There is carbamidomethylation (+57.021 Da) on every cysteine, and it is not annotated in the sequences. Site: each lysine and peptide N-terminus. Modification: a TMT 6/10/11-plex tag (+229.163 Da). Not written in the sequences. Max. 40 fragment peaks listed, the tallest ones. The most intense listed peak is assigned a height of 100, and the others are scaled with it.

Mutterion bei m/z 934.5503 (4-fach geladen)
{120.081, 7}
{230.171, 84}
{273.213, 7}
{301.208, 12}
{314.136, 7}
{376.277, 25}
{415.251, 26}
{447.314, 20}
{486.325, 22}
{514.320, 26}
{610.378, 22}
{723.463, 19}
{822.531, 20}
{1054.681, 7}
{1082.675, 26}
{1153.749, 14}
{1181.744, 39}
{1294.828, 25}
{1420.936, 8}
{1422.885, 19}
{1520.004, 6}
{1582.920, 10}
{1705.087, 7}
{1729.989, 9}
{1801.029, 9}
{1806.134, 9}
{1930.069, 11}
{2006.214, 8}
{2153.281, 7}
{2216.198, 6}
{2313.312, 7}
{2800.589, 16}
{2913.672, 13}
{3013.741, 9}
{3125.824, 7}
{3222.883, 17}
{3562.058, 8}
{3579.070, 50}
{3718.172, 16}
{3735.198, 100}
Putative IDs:
  ANVPNKVIQCFAETGQVQKIVLYAK	almost certain
Bonds covered: 20 of 24 | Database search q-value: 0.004 | Species: Homo sapiens | Order not fixed by the main ion series: P4-K6, G15-Q16, Q18-K19
Fragment assignments: 120.081 = immonium F, 230.171 = intact tag, 273.213 = a1, 301.208 = b1, 376.277 = y1, 415.251 = b2, 447.314 = y2, 486.325 = a3, 514.320 = b3, 610.378 = y3, 723.463 = y4, 822.531 = y5, 1054.681 = a6, 1082.675 = b6, 1153.749 = a7, 1181.744 = b7, 1294.828 = b8, 1420.936 = y8, 1422.885 = b9, 1520.004 = y9, 1582.920 = b10, 1705.087 = y11, 1729.989 = b11, 1801.029 = b12, 1806.134 = y12, 1930.069 = b13, 2006.214 = y14, 2153.281 = y15, 2216.198 = b16, 2313.312 = y16, 2800.589 = b19, 2913.672 = b20, 3125.824 = b22, 3735.198 = precursor

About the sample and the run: The biological material was derived from Homo sapiens. Recorded for this sample: strain: iPSC line with NKX2-1 GFP and SFTPC tdTomato reporters; material: iPSC-derived alveolar epithelial type 2 cells; genotype: doxycycline-inducible KRAS G12D in AAVS1; extract: whole proteome; tmt mix: doxycycline vs vehicle. Enzyme: trypsin. The measurements were made on Q Exactive HF-X. Fragments with a clear isotope pattern were recalculated as singly charged ions.